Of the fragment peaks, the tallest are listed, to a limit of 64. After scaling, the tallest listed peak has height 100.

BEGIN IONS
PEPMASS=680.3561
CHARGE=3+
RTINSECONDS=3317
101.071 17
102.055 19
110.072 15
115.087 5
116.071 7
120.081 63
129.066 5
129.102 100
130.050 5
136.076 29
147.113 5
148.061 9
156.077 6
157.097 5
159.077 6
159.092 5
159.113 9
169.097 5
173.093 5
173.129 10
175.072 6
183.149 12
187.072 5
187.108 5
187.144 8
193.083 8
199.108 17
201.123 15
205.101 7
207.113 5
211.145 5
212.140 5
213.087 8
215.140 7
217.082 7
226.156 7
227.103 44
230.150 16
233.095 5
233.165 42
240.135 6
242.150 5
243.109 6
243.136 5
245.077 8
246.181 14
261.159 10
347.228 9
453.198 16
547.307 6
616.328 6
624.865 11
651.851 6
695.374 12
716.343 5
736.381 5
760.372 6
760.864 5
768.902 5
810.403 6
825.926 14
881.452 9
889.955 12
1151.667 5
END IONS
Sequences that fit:
  FLQNFSAGARALTDAETKV | very strong
PTMs: none; Formula: C90H143N25O29; Theoretical neutral mass: 2038.0484 Da; Error: -0.9 ppm; Precursor neutral mass: 2038.046 Da; Order not shown by the fragments: F1-L2, G8-D14, A15-E16, K18-V19
What each peak is:
ion	m/z
immonium Q	101.071
immonium E	102.055
immonium F	120.081
a2	233.165
y2	246.181
b2	261.159
y3	347.228
y5	547.307
y12^2+	616.328
y13^2+	651.851
y14^2+	695.374
y15^2+	768.902
y16^2+	825.926
y17^2+	889.955

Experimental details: The biological material was derived from Siniperca chuatsi. No protease was used to prepare these peptides. The mass spectrometer used was Q Exactive HF, with HCD as the fragmentation method.